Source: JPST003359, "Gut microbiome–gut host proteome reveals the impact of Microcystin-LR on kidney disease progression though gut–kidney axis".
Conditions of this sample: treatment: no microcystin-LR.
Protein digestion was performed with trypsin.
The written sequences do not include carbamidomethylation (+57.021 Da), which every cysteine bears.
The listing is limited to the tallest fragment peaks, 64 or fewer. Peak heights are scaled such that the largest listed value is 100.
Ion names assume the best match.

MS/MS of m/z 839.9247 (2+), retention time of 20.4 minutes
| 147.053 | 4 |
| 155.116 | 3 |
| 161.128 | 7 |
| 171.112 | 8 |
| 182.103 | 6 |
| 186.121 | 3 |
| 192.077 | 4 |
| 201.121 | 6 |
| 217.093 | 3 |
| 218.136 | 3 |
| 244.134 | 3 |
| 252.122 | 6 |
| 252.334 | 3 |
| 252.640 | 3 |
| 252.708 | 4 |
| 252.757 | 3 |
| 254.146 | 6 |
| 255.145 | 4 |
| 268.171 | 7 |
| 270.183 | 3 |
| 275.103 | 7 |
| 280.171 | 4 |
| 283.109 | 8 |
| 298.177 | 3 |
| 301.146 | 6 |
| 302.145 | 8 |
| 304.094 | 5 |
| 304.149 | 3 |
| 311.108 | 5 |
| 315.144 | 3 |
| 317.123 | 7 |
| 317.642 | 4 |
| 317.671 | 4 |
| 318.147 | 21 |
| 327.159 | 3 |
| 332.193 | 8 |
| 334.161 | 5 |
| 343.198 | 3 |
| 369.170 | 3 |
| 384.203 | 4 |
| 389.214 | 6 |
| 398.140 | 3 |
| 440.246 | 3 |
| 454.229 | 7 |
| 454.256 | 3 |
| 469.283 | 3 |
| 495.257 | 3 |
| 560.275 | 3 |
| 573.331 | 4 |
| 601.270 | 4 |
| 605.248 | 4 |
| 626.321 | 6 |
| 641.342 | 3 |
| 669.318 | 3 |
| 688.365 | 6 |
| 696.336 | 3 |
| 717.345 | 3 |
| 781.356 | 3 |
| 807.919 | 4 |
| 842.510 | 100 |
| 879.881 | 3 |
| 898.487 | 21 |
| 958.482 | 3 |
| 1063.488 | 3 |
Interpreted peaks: y3 332.193; y5 573.331; y6 688.365; y8 898.487; b2 171.112; b3 318.147; b7 781.356
Shortlist:
  AVM(ox)YSNVPLDQLGQK | high
Modifications: oxidation on M3; Molecular formula: C73H119N19O24S; Matched intensity: 18%; Backbone bonds with an ion: 6 of 14; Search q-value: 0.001; Precursor neutral mass: 1677.835 Da; Stretches of unproven order: A1-V2, Y4-V7, P8-L9, Q11-L12, G13-K15